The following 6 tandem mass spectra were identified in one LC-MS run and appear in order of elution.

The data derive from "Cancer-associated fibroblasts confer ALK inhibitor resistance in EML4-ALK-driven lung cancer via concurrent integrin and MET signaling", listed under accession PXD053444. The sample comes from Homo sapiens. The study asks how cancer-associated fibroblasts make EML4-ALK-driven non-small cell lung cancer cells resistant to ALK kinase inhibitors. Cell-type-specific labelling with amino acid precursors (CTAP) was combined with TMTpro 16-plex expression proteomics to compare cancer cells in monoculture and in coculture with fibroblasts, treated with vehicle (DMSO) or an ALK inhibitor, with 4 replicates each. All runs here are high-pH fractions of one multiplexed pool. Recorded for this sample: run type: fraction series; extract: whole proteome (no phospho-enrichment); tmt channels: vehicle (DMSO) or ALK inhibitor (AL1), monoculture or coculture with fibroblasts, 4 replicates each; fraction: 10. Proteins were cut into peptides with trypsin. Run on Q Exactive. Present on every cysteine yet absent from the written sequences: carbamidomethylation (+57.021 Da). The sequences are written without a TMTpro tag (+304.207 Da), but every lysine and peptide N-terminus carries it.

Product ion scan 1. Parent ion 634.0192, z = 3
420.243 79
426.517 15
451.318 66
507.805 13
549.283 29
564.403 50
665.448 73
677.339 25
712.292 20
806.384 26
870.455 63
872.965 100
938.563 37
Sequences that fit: {"DEQERCITIK": "99%"}
Explained peaks: b1 420.243 | y3 665.448 | y1 451.318 | y2 564.403 | y5 938.563 | b2 549.283 | b4 806.384 | b3 677.339

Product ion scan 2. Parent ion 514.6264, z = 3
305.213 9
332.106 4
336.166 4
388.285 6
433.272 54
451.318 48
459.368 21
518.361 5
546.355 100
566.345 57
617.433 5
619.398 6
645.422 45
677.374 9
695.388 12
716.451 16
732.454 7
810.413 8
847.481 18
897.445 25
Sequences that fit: {"QLVSDEDK": "99%"}
Explained peaks: b2 546.355 | y2 566.345 | b1 433.272 | y1 451.318 | b3 645.422 | y5 897.445 | b5 847.481 | y3 695.388 | y3-H2O 677.374 | whole tag 305.213 | y4 810.413 | b4 732.454 | a3 617.433 | a2 518.361 | int(SDE) 332.106

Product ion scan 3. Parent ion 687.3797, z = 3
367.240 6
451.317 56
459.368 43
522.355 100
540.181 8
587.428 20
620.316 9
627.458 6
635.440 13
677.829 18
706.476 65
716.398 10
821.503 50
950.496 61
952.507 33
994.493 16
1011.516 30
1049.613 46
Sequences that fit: {"SGRQYDIDDAIAK": "99%"}
Explained peaks: y2 522.355 | y4 706.476 | y1 451.317 | y5 821.503 | y7 1049.613 | b6 1011.516 | b9++ 677.829 | b6-NH3 994.493 | y3 635.440 | b4-NH3 716.398 | b8++ 620.316

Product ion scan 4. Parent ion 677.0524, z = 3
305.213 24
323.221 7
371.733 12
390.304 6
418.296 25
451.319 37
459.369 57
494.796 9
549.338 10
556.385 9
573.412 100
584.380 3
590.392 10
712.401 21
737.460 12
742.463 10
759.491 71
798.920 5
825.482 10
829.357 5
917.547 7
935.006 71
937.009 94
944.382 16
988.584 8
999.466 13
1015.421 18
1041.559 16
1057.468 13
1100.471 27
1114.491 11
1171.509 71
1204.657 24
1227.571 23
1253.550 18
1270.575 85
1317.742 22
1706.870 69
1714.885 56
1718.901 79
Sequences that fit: {"IMYLSEAYFRK": "99%"}
Explained peaks: y1 451.319 | b1 418.296 | y7 1204.657 | whole tag 305.213 | y8 1317.742 | b3 712.401 | b6 1041.559 | y3-NH3 737.460 | b4 825.482 | b2 549.338 | y2-NH3 590.392 | y5++ 494.796 | y5 988.584 | y4 917.547 | a1 390.304

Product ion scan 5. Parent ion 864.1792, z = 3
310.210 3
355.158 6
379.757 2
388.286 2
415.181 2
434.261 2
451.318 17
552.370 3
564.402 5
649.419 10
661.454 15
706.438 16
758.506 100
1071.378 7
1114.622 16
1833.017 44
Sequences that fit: {"ELRASTNAMLISAGLPPLK": "90%"}
Explained peaks: y4 758.506 | b15 1833.017 | y1 451.318 | y3 661.454 | y2 564.402 | y4++ 379.757

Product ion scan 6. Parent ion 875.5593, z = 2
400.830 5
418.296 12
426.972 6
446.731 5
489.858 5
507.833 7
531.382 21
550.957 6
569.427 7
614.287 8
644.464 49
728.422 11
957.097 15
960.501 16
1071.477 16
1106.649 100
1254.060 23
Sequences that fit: {"LIIPPALGYGK": "90%"}
Explained peaks: y8 1106.649 | b3 644.464 | b2 531.382 | b1 418.296 | y4 728.422